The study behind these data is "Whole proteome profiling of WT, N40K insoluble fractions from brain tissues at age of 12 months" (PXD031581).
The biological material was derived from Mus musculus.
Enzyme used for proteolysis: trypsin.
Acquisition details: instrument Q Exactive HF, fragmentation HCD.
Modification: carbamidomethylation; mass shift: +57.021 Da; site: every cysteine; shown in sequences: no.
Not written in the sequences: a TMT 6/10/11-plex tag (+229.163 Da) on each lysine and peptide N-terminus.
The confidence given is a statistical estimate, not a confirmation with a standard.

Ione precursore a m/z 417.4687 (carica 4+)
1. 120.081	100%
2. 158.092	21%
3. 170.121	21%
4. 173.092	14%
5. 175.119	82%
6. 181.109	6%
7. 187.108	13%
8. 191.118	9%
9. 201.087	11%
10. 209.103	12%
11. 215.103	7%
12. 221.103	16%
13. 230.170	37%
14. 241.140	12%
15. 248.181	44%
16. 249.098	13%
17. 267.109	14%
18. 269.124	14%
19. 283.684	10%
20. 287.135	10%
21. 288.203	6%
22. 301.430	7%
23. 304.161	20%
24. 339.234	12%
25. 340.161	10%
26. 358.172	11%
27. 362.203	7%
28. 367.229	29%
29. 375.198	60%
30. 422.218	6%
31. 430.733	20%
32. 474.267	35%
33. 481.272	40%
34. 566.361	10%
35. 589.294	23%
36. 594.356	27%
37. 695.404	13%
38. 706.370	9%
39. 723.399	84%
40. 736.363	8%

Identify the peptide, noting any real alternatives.
HNLEHAFDVAER
Match confidence: very high, 99%
Alternative assignments: nothing close

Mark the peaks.
175.119 -> y1 | 304.161 -> y2 | 375.198 -> y3 | 474.267 -> y4 | 589.294 -> y5 | 736.363 -> y6 | 367.229 -> b1 | 481.272 -> b2 | 241.140 -> b2^2 | 594.356 -> b3 | 723.399 -> b4 | 362.203 -> b4^2 | 430.733 -> b5^2 | 158.092 -> y1-NH3 | 287.135 -> y2-NH3 | 358.172 -> y3-NH3 | 706.370 -> b4-NH3 | 422.218 -> b5-NH3^2 | 339.234 -> a1 | 566.361 -> a3 | 695.404 -> a4 | 173.092 -> internal AE-CO | 181.109 -> internal HA-CO | 187.108 -> internal DV-CO | 201.087 -> internal AE | 209.103 -> internal HA | 215.103 -> internal DV | 249.098 -> internal EH-H2O | 267.109 -> internal EH | 120.081 -> imm F | 230.170 -> intact tag

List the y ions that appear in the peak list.
y1, y2, y3, y4, y5 and y6.

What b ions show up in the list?
b1, b2, b3, b4 and b5.